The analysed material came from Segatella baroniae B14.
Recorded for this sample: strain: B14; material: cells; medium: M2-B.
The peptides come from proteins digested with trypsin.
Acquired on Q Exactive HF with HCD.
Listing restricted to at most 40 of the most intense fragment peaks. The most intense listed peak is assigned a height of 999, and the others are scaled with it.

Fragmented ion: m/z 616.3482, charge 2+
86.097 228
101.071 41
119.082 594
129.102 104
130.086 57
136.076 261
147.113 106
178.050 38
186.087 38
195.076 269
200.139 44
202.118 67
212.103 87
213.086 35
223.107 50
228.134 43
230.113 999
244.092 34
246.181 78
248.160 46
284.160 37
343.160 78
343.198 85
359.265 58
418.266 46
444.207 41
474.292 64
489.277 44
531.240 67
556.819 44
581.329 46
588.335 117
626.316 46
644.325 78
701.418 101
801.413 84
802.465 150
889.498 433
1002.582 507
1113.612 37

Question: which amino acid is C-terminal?
K (lysine).

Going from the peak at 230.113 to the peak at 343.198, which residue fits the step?
It works out to 113.085, which fits leucine or isoleucine (L/I) (residue mass 113.084).

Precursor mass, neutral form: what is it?
(m/z − 1.00728) × 2 = 1230.682 Da.

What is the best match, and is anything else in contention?
TQLSTLNDIVK (confidence 0.99)

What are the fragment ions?
147.113,y1
246.181,y2
359.265,y3
474.292,y4
588.335,y5
701.418,y6
802.465,y7
889.498,y8
1002.582,y9
230.113,b2
343.198,b3
129.102,y1-H2O
130.086,y1-NH3
1113.612,y10-NH3
556.819,y10-H2O++
212.103,b2-H2O
213.086,b2-NH3
202.118,a2
200.139,int. LN-CO
228.134,int. LN
343.160,int. LND
444.207,int. TLND
86.097,immonium L/I
101.071,immonium Q

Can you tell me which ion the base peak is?
m/z 230.113 = b2; the first 2 residues (TQ), charge 1+.

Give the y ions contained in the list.
y1, y2, y3, y4, y5, y6, y7, y8 and y9.

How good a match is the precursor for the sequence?
Calculated m/z 616.3483 implies an error of -0.1 ppm.